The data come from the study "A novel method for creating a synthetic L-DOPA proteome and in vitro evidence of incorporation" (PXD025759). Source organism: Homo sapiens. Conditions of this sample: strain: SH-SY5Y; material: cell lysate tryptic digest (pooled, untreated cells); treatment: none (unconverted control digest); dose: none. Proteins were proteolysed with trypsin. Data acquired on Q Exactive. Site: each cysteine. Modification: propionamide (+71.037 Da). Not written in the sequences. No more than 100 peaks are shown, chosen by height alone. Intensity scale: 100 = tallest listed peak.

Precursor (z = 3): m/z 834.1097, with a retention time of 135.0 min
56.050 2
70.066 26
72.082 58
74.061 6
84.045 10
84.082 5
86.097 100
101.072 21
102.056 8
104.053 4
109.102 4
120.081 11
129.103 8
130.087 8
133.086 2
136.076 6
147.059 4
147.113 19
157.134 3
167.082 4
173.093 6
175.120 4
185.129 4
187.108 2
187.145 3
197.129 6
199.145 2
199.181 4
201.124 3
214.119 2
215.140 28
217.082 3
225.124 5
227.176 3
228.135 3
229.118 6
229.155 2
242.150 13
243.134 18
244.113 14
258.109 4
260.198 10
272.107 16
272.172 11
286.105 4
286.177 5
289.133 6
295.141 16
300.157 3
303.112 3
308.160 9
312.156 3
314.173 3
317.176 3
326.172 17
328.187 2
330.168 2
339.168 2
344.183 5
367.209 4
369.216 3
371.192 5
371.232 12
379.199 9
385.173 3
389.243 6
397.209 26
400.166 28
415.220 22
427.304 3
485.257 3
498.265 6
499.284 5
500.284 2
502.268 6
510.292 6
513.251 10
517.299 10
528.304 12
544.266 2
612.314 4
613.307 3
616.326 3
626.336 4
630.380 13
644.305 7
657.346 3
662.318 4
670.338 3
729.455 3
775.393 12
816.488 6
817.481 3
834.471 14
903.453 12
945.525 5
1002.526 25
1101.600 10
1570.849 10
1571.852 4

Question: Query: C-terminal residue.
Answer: K, lysine.

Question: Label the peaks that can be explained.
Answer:
147.113  y1 +K
74.061  y1^2
260.198  y2 +L
389.243  y3 +E
517.299  y4 +Q
630.380  y5 +L
729.455  y6 +V
816.488  y7 +S
945.525  y8 +E
1570.849  y13
243.134  b2 +EI
344.183  b3 +T
415.220  b4 +A
528.304  b5 +I
657.346  b6 +E
129.103  y1-H2O
130.087  y1-NH3
371.232  y3-H2O
499.284  y4-H2O
225.124  b2-H2O
326.172  b3-H2O
397.209  b4-H2O
510.292  b5-H2O
102.056  a1
215.140  a2
157.134  internal-AI-CO
173.093  internal-TA
185.129  internal-AI
187.108  internal-SV
197.129  internal-VP
199.181  internal-LL-CO
217.082  internal-ES
227.176  internal-LL
242.150  internal-QL
244.113  internal-PC-CO
258.109  internal-QE
272.107  internal-PC
286.177  internal-ITA
303.112  internal-CQ
312.156  internal-IES-H2O
314.173  internal-AIE
330.168  internal-IES
371.192  internal-LQE
400.166  internal-PCQ
513.251  internal-PCQL
626.336  internal-PCQLL
70.066  imm P
72.082  imm V
84.045  imm E-H2O
84.082  imm K-NH3
86.097  imm L/I
101.072  imm Q
500.284  y4-H2O iso1
1571.852  y13 iso1

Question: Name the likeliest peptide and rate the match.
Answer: EITAIESSVPCQLLESVLQELK
Probability correct: 0.99
Other contenders: none found

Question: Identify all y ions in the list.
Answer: y1, y2, y3, y4, y5, y6, y7, y8 and y13.

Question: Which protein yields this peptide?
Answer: Nuclear pore complex protein Nup155 (NUP155, O75694), residues 694 to 715.

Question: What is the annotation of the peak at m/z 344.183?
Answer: The peak at m/z 344.183 is the ion b3, which here means the first 3 residues (EIT), charge 1+.

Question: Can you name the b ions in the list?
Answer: b2, b3, b4, b5 and b6.